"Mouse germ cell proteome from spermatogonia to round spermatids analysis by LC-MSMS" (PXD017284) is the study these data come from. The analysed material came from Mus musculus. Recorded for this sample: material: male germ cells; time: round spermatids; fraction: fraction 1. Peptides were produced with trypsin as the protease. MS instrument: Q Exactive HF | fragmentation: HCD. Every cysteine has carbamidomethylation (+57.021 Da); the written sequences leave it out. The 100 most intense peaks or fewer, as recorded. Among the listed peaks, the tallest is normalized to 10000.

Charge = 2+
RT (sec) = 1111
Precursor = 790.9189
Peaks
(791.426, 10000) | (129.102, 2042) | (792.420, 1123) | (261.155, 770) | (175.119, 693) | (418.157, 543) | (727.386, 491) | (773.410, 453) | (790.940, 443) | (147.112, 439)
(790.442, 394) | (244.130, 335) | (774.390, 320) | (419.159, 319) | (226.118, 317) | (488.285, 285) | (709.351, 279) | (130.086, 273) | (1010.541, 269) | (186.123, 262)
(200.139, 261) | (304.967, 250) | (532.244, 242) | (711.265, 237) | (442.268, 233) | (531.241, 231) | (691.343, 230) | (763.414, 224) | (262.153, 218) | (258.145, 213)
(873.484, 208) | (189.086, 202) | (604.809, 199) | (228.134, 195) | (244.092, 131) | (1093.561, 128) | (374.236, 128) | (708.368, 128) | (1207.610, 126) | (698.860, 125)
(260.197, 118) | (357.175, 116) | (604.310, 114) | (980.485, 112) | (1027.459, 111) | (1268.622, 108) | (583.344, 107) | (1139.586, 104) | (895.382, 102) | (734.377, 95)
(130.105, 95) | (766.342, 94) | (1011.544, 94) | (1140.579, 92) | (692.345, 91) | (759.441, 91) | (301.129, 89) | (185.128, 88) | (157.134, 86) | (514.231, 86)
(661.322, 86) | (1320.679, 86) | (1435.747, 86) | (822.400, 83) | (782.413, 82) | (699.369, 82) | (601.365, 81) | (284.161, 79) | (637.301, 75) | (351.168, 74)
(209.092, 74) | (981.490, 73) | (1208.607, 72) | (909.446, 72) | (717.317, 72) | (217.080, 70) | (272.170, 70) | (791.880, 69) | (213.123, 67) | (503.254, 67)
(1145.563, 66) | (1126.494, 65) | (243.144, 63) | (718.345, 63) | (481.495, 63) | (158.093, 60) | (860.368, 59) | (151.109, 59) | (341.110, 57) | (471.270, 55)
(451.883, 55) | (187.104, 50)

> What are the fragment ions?
y1 147.11, y2 261.16, y3 374.24, y4 488.29, y5 601.37, y7 759.44, y8 873.48, y9 1010.54, y10 1139.59, y11 1268.62, y12(2+) 698.86, y13(2+) 734.38, b2 185.13, b4 442.27, b6 708.37, b7 822.40, b8 909.45, b9 980.49, b10 1093.56, b11 1207.61, b11(2+) 604.31, b12 1320.68, y1-H2O 129.10, y1-NH3 130.09, y2-H2O 243.14, y2-NH3 244.13, b6-NH3 691.34, b13-NH3(2+) 709.35, a2 157.13, p-NH3(2+) 782.41, y1-H2O iso1 130.11, b6-NH3 iso1 692.35, b9 iso1 981.49, y9 iso1 1011.54, y10 iso1 1140.58, b11 iso1 1208.61

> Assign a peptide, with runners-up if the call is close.
LAKEEHNSALNLNK 99%

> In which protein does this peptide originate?
Dynein regulatory complex subunit 2 (Ccdc65, Q8VHI7), residues 50 to 63.